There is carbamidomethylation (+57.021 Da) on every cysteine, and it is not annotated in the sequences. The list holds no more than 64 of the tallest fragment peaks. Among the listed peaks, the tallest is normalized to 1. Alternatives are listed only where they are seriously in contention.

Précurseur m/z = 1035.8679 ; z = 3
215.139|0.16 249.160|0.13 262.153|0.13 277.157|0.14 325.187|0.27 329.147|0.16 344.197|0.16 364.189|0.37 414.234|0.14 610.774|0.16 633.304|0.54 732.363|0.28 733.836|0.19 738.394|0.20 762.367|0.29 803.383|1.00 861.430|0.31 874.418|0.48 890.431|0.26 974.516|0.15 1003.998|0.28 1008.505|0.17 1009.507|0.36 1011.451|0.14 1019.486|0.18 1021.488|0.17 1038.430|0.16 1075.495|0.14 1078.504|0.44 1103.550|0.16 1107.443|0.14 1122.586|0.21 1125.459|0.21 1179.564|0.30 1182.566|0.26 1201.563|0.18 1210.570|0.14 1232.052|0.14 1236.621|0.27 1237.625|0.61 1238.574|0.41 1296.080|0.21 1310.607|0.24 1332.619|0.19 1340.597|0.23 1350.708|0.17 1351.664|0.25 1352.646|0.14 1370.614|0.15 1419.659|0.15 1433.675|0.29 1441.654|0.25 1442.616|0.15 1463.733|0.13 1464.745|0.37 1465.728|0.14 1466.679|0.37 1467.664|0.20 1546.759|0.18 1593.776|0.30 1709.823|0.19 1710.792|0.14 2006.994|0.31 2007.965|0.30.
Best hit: LTFPVQWNLPSIYLTNDEIVEDENKK, high, 90%
Mods: none | Elemental formula: C142H217N33O45 | Calculated monoisotopic mass: 3104.5706 Da | Precursor error: +3.6 ppm | Matched intensity: 18%
Fragment annotation:
215.139|0.16 [b(2)] 249.160|0.13 [none] 262.153|0.13 [none] 277.157|0.14 [none] 325.187|0.27 [none] 329.147|0.16 [none] 344.197|0.16 [b(3)-H2O] 364.189|0.37 [none] 414.234|0.14 [none] 610.774|0.16 [none] 633.304|0.54 [none] 732.363|0.28 [none] 733.836|0.19 [none] 738.394|0.20 [none] 762.367|0.29 [y(6)] 803.383|1.00 [none] 861.430|0.31 [y(7)] 874.418|0.48 [none] 890.431|0.26 [none] 974.516|0.15 [y(8)] 1003.998|0.28 [y(17)²⁺] 1008.505|0.17 [none] 1009.507|0.36 [none] 1011.451|0.14 [none] 1019.486|0.18 [none] 1021.488|0.17 [none] 1038.430|0.16 [none] 1075.495|0.14 [none] 1078.504|0.44 [none] 1103.550|0.16 [y(9)] 1107.443|0.14 [none] 1122.586|0.21 [none] 1125.459|0.21 [none] 1179.564|0.30 [none] 1182.566|0.26 [none] 1201.563|0.18 [y(10)-NH3] 1210.570|0.14 [none] 1232.052|0.14 [none] 1236.621|0.27 [none] 1237.625|0.61 [none] 1238.574|0.41 [none] 1296.080|0.21 [none] 1310.607|0.24 [none] 1332.619|0.19 [y(11)] 1340.597|0.23 [none] 1350.708|0.17 [none] 1351.664|0.25 [none] 1352.646|0.14 [none] 1370.614|0.15 [none] 1419.659|0.15 [none] 1433.675|0.29 [y(12)] 1441.654|0.25 [none] 1442.616|0.15 [none] 1463.733|0.13 [none] 1464.745|0.37 [none] 1465.728|0.14 [none] 1466.679|0.37 [none] 1467.664|0.20 [none] 1546.759|0.18 [y(13)] 1593.776|0.30 [none] 1709.823|0.19 [y(14)] 1710.792|0.14 [none] 2006.994|0.31 [y(17)] 2007.965|0.30 [none].
Apparently also in the isolation window: YRGDQDATMSILDISMMTGFAPDTDDLK (3+), giving y(7) 803.383, y(8) 874.418, y(9) 1021.488, b(9) 1038.430, y(10) 1078.504, b(10) 1125.459

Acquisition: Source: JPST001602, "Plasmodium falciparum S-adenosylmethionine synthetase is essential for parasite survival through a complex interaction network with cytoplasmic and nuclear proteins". Conditions of this sample: organism: Plasmodium falciparum; strain: NF54; extract: streptavidin pull-down of biotinylated proteins; method: nanoLC-MS/MS Orbitrap Exploris 480 DDA positive mode. Peptides were produced with trypsin as the protease. The fragmentation method was HCD.